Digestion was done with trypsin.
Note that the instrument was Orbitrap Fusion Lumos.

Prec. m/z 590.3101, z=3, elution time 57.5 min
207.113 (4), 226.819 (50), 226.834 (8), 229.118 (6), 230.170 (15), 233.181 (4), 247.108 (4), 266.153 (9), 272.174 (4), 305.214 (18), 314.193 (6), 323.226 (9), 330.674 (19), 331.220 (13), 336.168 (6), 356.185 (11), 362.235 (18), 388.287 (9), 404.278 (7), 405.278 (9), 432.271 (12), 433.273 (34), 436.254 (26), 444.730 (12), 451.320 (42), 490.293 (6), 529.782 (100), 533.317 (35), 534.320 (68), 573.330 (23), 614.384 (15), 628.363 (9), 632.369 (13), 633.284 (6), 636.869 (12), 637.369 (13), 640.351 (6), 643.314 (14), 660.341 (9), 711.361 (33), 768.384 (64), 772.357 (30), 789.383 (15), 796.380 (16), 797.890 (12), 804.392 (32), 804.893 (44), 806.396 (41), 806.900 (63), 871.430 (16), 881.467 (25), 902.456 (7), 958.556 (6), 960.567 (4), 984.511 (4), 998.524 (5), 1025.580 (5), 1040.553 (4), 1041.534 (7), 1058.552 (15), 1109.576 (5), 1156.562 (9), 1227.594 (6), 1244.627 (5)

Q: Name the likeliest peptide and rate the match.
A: [+304.2071]-GYAN[+0.9840]GLVEEAERR (high, 99%)

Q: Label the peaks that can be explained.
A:
y4(2+) 266.153
whole tag 305.214
y2-NH3 314.193
y5(2+) 330.674
y2 331.220
b1 362.235
y7(2+) 444.730
y9(2+) 529.782
y5-NH3 643.314
y5 660.341
b4 711.361
b5 768.384
y6-NH3 772.357
y6 789.383
y7-NH3 871.430
b6 881.467
y8-NH3 984.511
y9-H2O 1040.553
y9-NH3 1041.534
y9 1058.552
b8 1109.576
y10-NH3 1156.562
y11-NH3 1227.594
y11 1244.627